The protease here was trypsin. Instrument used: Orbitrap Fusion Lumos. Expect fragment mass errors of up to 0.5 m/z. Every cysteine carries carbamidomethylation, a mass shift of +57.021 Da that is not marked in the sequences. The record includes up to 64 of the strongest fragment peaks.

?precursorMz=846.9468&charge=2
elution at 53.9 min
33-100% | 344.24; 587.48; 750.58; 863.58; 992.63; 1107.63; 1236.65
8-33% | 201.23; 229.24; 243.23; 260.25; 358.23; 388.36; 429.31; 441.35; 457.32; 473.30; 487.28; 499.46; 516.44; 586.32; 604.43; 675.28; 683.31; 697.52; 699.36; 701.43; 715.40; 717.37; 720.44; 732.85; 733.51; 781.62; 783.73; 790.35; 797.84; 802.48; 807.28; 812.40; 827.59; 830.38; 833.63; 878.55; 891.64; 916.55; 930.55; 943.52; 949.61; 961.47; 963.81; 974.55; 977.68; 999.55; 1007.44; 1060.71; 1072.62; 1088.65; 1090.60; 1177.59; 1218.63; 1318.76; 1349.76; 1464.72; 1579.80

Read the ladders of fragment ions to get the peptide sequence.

The precursor m/z of 846.9468 at charge 2+ translates to a neutral mass of 1691.879 Da.

y ions read from the C-terminal end; the starting point is water plus a proton (19.018):
y2 260.25: +241.23 = a gap, perhaps K/Q + L/I
y3 388.36: +128.11 = K/Q
y4 516.44: +128.08 = K/Q
y5 587.48: +71.04 = A
y6 750.58: +163.10 = Y
y7 863.58: +113.00 = L/I
y8 992.63: +129.05 = E
y9 1107.63: +115.00 = D
y10 1236.65: +129.02 = E
y11 1349.76: +113.11 = L/I
y12 1464.72: +114.96 = D
y13 1579.80: +115.08 = D
Intact peptide (MH+) less the final y ion: 113.09 = L/I

The b series is read from the N-terminus and starts from a proton (1.007):
b2 229.24: +228.23 = a gap, perhaps D + L/I, or E + V, or M + P, or N + N
b3 344.24: +115.00 = D
b4 457.32: +113.08 = L/I
b5 586.32: +129.00 = E
b6 701.43: +115.11 = D
b7 830.38: +128.95 = E
b8 943.52: +113.14 = L/I
b10 1177.59: +234.07 = a gap, perhaps A + Y, or F + S, or H + P, or M(+15.99) + S

Sequence with mass gaps: LDDLEDELYA(K/Q)(K/Q)[gap 241.23]. Each L may be isoleucine.

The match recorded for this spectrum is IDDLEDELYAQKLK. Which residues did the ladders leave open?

241.23 = LK (calculated 241.179)
Its calculated mass is 1691.862 Da, and the precursor gives 1691.879.

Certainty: fairly confident
Annotation:
m/z 260.25: y2
m/z 388.36: y3
m/z 516.44: y4
m/z 587.48: y5
m/z 750.58: y6
m/z 863.58: y7
m/z 992.63: y8
m/z 1107.63: y9
m/z 1236.65: y10
m/z 1349.76: y11
m/z 1464.72: y12
m/z 732.85: y12 2+
m/z 1579.80: y13
m/z 790.35: y13 2+
m/z 229.24: b2
m/z 344.24: b3
m/z 457.32: b4
m/z 586.32: b5
m/z 701.43: b6
m/z 830.38: b7
m/z 943.52: b8
m/z 1177.59: b10
m/z 717.37: b12 2+
m/z 243.23: y2-NH3
m/z 499.46: y4-NH3
m/z 733.51: y6-NH3
m/z 1090.60: y9-NH3
m/z 683.31: b6-H2O
m/z 812.40: b7-H2O
m/z 201.23: a2
m/z 429.31: a4